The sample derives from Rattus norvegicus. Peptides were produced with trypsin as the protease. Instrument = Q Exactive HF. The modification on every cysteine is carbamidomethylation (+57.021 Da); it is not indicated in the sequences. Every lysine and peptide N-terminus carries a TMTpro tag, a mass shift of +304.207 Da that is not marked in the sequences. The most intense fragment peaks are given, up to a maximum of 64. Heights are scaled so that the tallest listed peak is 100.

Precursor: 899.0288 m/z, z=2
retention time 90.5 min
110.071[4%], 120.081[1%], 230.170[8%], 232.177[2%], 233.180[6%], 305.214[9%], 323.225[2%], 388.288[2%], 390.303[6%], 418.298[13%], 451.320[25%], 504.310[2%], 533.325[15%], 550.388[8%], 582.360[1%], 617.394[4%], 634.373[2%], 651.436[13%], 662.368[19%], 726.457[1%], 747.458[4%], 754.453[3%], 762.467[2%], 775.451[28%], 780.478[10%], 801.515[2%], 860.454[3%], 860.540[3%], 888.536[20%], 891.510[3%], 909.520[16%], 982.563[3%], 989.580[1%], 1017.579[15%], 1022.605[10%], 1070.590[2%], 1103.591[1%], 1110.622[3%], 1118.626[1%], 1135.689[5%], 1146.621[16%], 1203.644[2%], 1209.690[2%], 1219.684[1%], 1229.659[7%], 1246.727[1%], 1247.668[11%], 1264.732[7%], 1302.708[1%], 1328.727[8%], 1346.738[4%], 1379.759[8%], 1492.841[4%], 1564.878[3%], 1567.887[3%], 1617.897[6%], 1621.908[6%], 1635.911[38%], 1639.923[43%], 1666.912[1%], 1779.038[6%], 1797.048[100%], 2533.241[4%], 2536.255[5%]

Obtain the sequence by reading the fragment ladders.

The 2+ precursor at m/z 899.0288 corresponds to a neutral mass of 1796.043 Da.

y ions in order from the C-terminus, measured from water plus a proton (19.018):
y1 451.320: +432.302 = K(+304.21)
y2 550.388: +99.068 = V
y3 651.436: +101.048 = T
y4 780.478: +129.042 = E
y5 909.520: +129.042 = E
y6 1022.605: +113.085 = L/I
y7 1135.689: +113.084 = L/I
y8 1264.732: +129.043 = E
y9 1379.759: +115.027 = D
Remainder from the last y ion to MH+: 417.29 = L/I with the terminal +304.21

The b-ion series, read from the N-terminus, with a start of 1.007 (one proton):
b1 418.298: +417.291 = L/I with the terminal +304.21
b2 533.325: +115.027 = D
b3 662.368: +129.043 = E
b4 775.451: +113.083 = L/I
b5 888.536: +113.085 = L/I
b6 1017.579: +129.043 = E
b7 1146.621: +129.042 = E
b8 1247.668: +101.047 = T
b9 1346.738: +99.070 = V
End of the b ladder to MH+ - H2O: 432.30 = K(+304.21)

The match is the peptide IDELIEETVK. Its calculated mass is 1796.043 Da. Note that the steps do not separate L from I.

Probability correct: 0.99
Fragment ions: intact tag 305.214, a1 390.303, b1 418.298, y1 451.320, b2 533.325, y2 550.388, a3 634.373, y3 651.436, b3 662.368, a4 747.458, y4-H2O 762.467, b4 775.451, y4 780.478, a5 860.540, b5 888.536, y5-H2O 891.510, y5 909.520, a6 989.580, b6 1017.579, y6 1022.605, a7 1118.626, y7 1135.689, b7 1146.621, b8-H2O 1229.659, y8-H2O 1246.727, b8 1247.668, y8 1264.732, b9-H2O 1328.727, b9 1346.738, y9 1379.759, parent 1797.048